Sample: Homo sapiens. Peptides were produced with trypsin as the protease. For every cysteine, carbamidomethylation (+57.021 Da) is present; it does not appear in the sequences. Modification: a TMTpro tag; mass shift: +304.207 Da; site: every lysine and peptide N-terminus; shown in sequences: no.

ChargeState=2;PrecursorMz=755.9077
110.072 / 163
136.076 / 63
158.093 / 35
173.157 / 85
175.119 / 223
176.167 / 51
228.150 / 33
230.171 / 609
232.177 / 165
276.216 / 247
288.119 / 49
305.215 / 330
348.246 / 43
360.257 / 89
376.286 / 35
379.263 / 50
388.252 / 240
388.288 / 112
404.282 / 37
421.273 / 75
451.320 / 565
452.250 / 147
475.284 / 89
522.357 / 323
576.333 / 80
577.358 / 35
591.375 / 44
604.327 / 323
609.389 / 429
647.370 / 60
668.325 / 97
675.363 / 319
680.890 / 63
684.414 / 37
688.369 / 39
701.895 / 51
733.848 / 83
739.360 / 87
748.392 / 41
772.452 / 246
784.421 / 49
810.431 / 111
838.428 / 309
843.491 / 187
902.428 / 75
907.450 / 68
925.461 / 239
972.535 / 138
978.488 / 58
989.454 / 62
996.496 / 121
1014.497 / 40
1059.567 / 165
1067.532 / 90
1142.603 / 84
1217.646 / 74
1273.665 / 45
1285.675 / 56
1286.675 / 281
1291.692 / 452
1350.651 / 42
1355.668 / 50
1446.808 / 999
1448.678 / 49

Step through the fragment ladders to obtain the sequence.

Precursor (2+) at m/z 755.9077: neutral mass 1509.801 Da.

The y series goes from the C-terminus, and its starting value is water plus a proton (19.018):
y1 451.320: +432.302 = K(+304.21)
y2 522.357: +71.037 = A
y3 609.389: +87.032 = S
y4 772.452: +163.063 = Y
y5 843.491: +71.039 = A
y6 972.535: +129.044 = E
y7 1059.567: +87.032 = S
From the final y ion to the whole peptide (MH+): 451.24 = M(+15.99) with the terminal +304.21

b series, read from the N-terminus, starting from a proton (1.007):
b1 452.250: +451.243 = M(+15.99) with the terminal +304.21
b3 668.325: +216.075 = tentatively D + T, or E + S, order unknown
b4 739.360: +71.035 = A
b5 902.428: +163.068 = Y
b6 989.454: +87.026 = S
Step from the final b ion to the whole peptide (MH+ - H2O): 503.34 = tentatively A + K(+304.21), order unknown

The matching sequence is M[+15.9949]SEAYSAK, which has a calculated mass of 1509.799 Da.

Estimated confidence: 99%
Peak annotations:
mz,ion
451.320,y1
609.389,y3
305.215,cleaved tag
522.357,y2
604.327,b3-CH4SO
675.363,b4-CH4SO
838.428,b5-CH4SO
772.452,y4
925.461,b6-CH4SO
843.491,y5
1059.567,y7
452.250,b1
972.535,y6
996.496,b7-CH4SO
668.325,b3
475.284,b2-CH4SO
739.360,b4
902.428,b5
136.076,immonium Y
989.454,b6
288.119,int. SEA
591.375,y3-H2O